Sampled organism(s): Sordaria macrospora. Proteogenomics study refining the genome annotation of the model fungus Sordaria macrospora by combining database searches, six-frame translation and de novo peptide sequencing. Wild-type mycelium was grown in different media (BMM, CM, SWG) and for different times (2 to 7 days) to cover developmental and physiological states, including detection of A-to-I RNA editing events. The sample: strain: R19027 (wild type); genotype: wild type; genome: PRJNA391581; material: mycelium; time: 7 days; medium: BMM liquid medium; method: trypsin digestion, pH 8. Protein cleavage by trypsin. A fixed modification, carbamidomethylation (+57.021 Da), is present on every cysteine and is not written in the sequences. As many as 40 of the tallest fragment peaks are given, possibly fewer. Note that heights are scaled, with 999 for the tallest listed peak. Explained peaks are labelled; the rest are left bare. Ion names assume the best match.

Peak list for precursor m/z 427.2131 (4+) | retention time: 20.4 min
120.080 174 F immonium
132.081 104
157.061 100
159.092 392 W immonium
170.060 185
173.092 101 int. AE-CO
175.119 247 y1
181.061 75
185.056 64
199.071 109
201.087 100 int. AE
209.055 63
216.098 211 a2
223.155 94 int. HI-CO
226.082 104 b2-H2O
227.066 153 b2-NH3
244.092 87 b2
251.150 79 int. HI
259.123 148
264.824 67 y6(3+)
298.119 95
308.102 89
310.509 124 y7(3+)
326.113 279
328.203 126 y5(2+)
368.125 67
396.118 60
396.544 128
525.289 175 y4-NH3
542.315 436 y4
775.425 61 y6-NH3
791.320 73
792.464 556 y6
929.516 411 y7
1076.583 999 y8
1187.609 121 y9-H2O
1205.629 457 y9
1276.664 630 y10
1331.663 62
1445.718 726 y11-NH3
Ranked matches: {"NEWAEFHHIPNRR": "99%"}
Modifications: none
Formula: C76H108N26O20
Monoisotopic mass: 1704.8233 Da
Explained intensity: 80%
Bonds covered: 9 of 12
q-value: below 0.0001
Organism: Sordaria macrospora
Residues whose order the peaks leave open: N1-E2, P10-R12